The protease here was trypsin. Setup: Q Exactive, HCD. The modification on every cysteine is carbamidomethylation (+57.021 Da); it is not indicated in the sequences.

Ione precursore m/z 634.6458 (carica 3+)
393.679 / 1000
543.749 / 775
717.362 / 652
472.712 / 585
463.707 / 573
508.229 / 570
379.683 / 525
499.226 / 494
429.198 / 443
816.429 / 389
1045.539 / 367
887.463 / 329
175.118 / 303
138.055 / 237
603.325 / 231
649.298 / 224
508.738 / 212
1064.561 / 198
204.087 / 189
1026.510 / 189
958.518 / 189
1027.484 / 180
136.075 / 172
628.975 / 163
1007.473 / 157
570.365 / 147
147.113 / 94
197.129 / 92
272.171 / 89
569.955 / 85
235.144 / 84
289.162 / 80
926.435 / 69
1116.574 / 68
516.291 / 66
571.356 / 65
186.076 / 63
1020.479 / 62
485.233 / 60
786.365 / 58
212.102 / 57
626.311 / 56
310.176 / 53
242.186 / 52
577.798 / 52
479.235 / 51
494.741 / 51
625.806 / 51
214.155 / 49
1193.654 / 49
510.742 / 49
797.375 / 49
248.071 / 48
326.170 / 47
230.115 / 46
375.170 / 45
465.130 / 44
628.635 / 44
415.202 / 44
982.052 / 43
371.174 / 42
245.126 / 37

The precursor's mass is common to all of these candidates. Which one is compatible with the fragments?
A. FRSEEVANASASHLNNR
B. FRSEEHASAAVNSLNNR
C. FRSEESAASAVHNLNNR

The answer is FRSEEHASAAVNSLNNR, option B.

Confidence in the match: confident
Ions assigned:
393.679 b6++
543.749 b10++
717.362 y6
472.712 b8++
463.707 b8-H2O++
508.229 b9++
499.226 b9-H2O++
429.198 b7++
816.429 y7
1045.539 y10
887.463 y8
175.118 y1
603.325 y5
649.298 b5
958.518 y9
628.975 parent-NH3+++
289.162 y2
1116.574 y11
516.291 y4
786.365 b6
212.102 int. ASA-H2O
230.115 int. ASA
628.635 parent-H2O+++